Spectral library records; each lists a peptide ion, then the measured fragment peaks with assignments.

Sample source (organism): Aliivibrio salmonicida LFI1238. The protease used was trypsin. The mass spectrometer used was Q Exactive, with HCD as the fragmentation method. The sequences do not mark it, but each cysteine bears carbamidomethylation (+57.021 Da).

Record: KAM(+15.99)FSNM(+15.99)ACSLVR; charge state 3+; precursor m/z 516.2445
- 110.0716  106
- 120.0810  125 "imm F"
- 129.1023  371
- 130.0863  81
- 133.0431  203 "imm C(cam)"
- 136.0758  191
- 147.1127  110
- 157.1335  175
- 175.1190  510 "y1"
- 183.1128  153 "b2-NH3"
- 185.1286  123
- 201.1234  259 "int SL"
- 219.0798  80 "int AM(+15.99)"
- 229.1183  364
- 257.1607  113 "y2-NH3"
- 274.1872  206 "y2"
- 300.1552  231
- 339.1572  75 "b6-H2O²⁺"
- 347.1751  83 "b3"
- 361.1538  76 "int CSL"
- 367.1706  77
- 367.2336  89
- 387.2711  209 "y3"
- 389.6808  161
- 402.6889  152
- 421.6804  346 "b7²⁺"
- 474.3033  783 "y4"
- 489.2361  129
- 494.2436  114 "b4"
- 525.3135  73
- 620.3250  421
- 634.3339  999 "y5"
- 678.2899  133 "b6-NH3"
- 683.3414  208
- 695.3179  489 "b6"
- 705.3704  512 "y6"
- 718.8589  231
- 733.4083  143
- 804.4457  264
- 919.4729  149
Est. probability: 0.99